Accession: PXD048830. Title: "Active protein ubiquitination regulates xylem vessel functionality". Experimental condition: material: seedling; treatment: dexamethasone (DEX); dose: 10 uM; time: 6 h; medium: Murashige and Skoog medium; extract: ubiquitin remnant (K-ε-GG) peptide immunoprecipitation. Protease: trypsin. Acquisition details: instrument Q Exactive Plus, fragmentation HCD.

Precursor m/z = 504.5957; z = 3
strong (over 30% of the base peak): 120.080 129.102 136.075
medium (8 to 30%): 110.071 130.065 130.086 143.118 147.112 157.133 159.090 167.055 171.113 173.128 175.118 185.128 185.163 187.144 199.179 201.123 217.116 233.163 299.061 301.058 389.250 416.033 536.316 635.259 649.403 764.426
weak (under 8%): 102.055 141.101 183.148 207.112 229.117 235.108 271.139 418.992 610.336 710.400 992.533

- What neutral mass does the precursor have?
  Result 1510.765 Da; calc: (m/z − 1.00728) × 3.

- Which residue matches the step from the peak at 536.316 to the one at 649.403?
  Difference 113.087, in line with leucine or isoleucine (L/I) (residue mass 113.084).

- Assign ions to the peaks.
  [(120.080, "immonium F"), (129.102, "y1-H2O"), (143.118, "a2"), (147.112, "y1"), (764.426, "y5"), (536.316, "y3"), (201.123, "internal-DI-CO"), (389.250, "y2"), (635.259, "b6"), (649.403, "y4"), (130.086, "y1-NH3"), (171.113, "b2"), (207.112, "internal-SF-CO"), (229.117, "internal-DI"), (992.533, "y7"), (235.108, "internal-SF")]

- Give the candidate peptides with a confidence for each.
  LGDSFDIDLFK[GG]K - 99%

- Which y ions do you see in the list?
  y1, y2, y3, y4, y5 and y7.

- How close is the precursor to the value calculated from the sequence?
  The error is -1.0 ppm relative to the theoretical m/z of 504.5962.

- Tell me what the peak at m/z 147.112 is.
  That peak, m/z 147.112, is y1: the last residue (K), charge 1+.

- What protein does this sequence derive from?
  Protein SMAX1-LIKE 2 (SMXL2, Q9M0C5), residues 561 to 572; the same sequence is also encoded elsewhere (other genes: 2).